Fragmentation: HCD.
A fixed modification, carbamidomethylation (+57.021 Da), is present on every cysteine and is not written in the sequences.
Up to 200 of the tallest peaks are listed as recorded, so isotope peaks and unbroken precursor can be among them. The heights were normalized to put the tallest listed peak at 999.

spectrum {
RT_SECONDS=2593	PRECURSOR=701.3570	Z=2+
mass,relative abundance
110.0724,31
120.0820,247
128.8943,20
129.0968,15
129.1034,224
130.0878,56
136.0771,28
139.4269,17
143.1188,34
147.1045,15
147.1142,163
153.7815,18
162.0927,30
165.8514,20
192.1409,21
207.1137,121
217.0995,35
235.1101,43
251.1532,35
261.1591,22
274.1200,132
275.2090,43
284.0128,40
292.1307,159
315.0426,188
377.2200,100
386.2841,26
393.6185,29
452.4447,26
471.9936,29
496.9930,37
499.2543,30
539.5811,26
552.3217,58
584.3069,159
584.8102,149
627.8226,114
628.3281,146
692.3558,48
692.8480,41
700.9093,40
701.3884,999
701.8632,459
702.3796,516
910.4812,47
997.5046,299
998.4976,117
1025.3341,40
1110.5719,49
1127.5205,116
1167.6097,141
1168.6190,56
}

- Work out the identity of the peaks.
  147.1142: y1 +K, 275.2090: y2 +K, 552.3217: y4 +NY, 910.4812: y7 +DDK, 997.5046: y8 +S, 499.2543: y8 2+, 1110.5719: y9 +L, 1167.6097: y10 +G, 584.3069: y10 2+, 627.8226: y11 2+ +S, 235.1101: b2 +FS, 292.1307: b3 +G, 1127.5205: b10, 129.1034: y1-H2O, 130.0878: y1-NH3, 217.0995: b2-H2O, 274.1200: b3-H2O, 207.1137: a2, 692.3558: precursor-H2O 2+, 692.8480: precursor-NH3 2+, 120.0820: Imm-F, 136.0771: Imm-Y, 584.8102: y10 2+ isotope, 628.3281: y11 2+ isotope, 1168.6190: y10 isotope

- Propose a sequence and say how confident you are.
  - FSGLSDDKNYKK: 0.99

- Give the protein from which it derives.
  BAG family molecular chaperone regulator 5 (BAG5, Q9UL15), residues 30 to 41.

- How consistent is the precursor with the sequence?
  +4.2 ppm, based on a calculated m/z of 701.3541.